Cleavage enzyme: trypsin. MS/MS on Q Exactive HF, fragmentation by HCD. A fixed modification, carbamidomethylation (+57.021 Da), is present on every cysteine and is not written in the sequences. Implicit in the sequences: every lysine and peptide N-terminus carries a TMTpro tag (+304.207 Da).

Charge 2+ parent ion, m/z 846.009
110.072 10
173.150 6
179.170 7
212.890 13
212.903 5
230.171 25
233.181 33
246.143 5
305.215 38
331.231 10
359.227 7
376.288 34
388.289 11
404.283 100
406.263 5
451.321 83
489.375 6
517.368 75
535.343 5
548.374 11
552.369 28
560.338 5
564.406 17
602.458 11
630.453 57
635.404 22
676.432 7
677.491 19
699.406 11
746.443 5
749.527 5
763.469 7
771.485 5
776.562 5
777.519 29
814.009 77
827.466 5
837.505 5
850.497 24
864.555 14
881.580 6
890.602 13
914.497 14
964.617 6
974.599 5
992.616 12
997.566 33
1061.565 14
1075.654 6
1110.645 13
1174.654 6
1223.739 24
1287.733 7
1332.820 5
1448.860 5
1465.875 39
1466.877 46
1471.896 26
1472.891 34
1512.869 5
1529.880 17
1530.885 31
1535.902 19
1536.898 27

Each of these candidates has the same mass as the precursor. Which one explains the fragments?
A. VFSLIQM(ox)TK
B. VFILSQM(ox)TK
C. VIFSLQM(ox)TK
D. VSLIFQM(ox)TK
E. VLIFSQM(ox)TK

Choose E, VLIFSQM(ox)TK. Ion matches (b and y): 8 for A, 10 for B, 10 for C, 8 for D and 14 for E.

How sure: confident
Annotated peaks: 305.215 [intact tag] | 376.288 [a1] | 404.283 [b1] | 451.321 [y1] | 489.375 [a2] | 517.368 [b2] | 535.343 [y2-NH3] | 552.369 [y2] | 602.458 [a3] | 630.453 [b3] | 635.404 [y3-CH4SO] | 699.406 [y3] | 749.527 [a4] | 763.469 [y4-CH4SO] | 777.519 [b4] | 814.009 [precursor-CH4SO 2+] | 827.466 [y4] | 850.497 [y5-CH4SO] | 864.555 [b5] | 914.497 [y5] | 964.617 [a6] | 974.599 [b6-H2O] | 992.616 [b6] | 997.566 [y6-CH4SO] | 1061.565 [y6] | 1075.654 [b7-CH4SO] | 1110.645 [y7-CH4SO] | 1174.654 [y7] | 1223.739 [y8-CH4SO] | 1287.733 [y8]